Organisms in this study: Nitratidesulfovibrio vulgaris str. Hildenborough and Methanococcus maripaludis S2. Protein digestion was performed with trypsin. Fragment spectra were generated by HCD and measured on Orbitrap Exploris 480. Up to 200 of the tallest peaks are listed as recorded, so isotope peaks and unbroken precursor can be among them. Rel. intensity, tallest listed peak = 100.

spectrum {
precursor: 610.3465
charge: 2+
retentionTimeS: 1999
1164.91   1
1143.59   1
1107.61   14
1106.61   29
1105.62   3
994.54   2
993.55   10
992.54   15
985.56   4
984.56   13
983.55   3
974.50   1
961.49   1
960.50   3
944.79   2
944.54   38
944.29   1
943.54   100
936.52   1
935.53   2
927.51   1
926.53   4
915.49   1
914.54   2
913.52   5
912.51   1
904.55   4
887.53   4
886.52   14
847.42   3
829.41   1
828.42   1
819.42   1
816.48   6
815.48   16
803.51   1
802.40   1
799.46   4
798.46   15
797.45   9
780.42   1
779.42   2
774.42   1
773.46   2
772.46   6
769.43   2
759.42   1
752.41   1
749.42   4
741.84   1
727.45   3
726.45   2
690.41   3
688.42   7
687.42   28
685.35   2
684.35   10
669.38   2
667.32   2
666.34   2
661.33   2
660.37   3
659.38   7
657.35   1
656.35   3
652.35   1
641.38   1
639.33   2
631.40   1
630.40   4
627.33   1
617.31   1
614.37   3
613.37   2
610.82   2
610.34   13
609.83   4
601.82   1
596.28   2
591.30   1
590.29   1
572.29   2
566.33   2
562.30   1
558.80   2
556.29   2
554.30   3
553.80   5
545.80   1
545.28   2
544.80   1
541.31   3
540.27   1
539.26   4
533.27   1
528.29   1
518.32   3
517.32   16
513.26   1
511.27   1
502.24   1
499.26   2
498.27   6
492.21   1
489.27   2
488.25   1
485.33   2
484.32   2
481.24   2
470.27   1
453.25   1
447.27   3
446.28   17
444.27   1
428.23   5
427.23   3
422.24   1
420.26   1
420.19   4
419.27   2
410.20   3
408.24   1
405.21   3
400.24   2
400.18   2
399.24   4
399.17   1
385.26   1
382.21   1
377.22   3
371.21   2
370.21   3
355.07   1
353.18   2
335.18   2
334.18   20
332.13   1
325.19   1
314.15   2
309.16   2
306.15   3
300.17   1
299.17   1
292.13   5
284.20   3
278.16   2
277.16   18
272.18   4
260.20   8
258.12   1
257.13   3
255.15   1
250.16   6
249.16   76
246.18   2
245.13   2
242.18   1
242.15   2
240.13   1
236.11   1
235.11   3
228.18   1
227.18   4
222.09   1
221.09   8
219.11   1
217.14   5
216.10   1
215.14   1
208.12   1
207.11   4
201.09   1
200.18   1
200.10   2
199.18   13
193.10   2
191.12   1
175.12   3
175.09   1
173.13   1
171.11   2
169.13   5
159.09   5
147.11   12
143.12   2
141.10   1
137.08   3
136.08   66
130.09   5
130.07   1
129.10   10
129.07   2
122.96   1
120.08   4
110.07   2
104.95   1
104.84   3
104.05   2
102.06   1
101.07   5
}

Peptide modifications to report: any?
No, none to report.

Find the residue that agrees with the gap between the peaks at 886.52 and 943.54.
Gap 57.02: glycine (G), residue mass 57.02.

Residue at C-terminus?
Lysine, i.e. K.

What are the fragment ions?
y1 = 147.11 | y2 = 260.20 | y3 = 446.28 | y4 = 517.32 | y5 = 630.40 | y6 = 687.42 | y7 = 815.48 | y7 2+ = 408.24 | y8 = 886.52 | y9 = 943.54 | y10 = 1106.61 | y10 2+ = 553.80 | b2 = 277.16 | b3 = 334.18 | b4 = 405.21 | b5 = 533.27 | b6 = 590.29 | b8 = 774.42 | b9 = 960.50 | y1-H2O = 129.10 | y1-NH3 = 130.09 | y5-NH3 = 613.37 | y7-NH3 = 798.46 | b6-H2O = 572.29 | a2 = 249.16 | a4 = 377.22 | a6 = 562.30 | int(GA) = 129.07 | int(GL-CO) = 143.12 | int(GL) = 171.11 | int(YG-CO) = 193.10 | int(AQ) = 200.10 | int(YG) = 221.09 | int(GLA) = 242.15 | int(GAQ) = 257.13 | int(AW) = 258.12 | int(WI-CO) = 272.18 | int(YGA) = 292.13 | int(QGL) = 299.17 | int(WI) = 300.17 | int(GAQG) = 314.15 | int(AQGL) = 370.21 | int(LAW) = 371.21 | int(YGAQ) = 420.19 | int(GLAW) = 428.23 | imm(Q) = 101.07 | imm(Y) = 136.08 | imm(W) = 159.09 | imm(Y) isotope = 137.08 | int(YG) isotope = 222.09 | a2 isotope = 250.16 | b2 isotope = 278.16 | b3 isotope = 335.18 | y4 isotope = 518.32 | y10 2+ isotope = 554.30 | y5 isotope = 631.40 | y6 isotope = 688.42 | y7-NH3 isotope = 799.46 | y7 isotope = 816.48 | y8 isotope = 887.53 | y9 isotope = 944.54 | y10 isotope = 1107.61

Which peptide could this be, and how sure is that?
IYGAQGLAWIK [0.99]

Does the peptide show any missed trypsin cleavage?
None were missed.